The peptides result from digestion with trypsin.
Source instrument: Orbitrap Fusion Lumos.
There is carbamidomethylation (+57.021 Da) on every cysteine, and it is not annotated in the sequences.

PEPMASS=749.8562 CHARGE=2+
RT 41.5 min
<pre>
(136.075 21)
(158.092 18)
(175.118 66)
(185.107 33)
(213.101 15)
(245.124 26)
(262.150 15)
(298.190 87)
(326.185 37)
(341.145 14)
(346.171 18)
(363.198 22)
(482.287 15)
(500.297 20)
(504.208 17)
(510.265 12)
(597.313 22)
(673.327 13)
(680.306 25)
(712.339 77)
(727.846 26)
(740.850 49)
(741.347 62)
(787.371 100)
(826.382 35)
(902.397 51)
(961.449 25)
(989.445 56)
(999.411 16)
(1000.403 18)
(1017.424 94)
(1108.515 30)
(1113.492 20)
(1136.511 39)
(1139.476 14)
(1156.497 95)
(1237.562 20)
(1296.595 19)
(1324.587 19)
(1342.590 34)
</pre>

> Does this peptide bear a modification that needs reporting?
Yes - an acetaldehyde adduct on the N-terminus.

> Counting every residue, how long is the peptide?
11 amino acid residues.

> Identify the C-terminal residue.
Arginine (R).

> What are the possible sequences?
[+26.0157]-IWRDDNYFTSR - 0.90

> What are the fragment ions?
y1 = 175.118; y2 = 262.150; y3 = 363.198; y4 = 510.265; y5 = 673.327; y6 = 787.371; y7 = 902.397; y8 = 1017.424; y10++ = 680.306; b2 = 326.185; b3 = 482.287; b4 = 597.313; b5 = 712.339; b6 = 826.382; b7 = 989.445; b8 = 1136.511; b9 = 1237.562; b10 = 1324.587; y1-NH3 = 158.092; y2-NH3 = 245.124; y3-NH3 = 346.171; y8-H2O = 999.411; y8-NH3 = 1000.403; y9-NH3 = 1156.497; a2 = 298.190; a7 = 961.449; a8 = 1108.515; a10 = 1296.595; p-H2O++ = 740.850; p-NH3++ = 741.347; imm. Y = 136.075

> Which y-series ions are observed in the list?
y1, y2, y3, y4, y5, y6, y7, y8 and y10.

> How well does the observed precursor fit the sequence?
m/z calculated: 749.8573. Resulting error: -1.5 ppm.

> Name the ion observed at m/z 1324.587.
Ion b10 is the peak at m/z 1324.587: the first 10 residues (IWRDDNYFTS), charge 1+.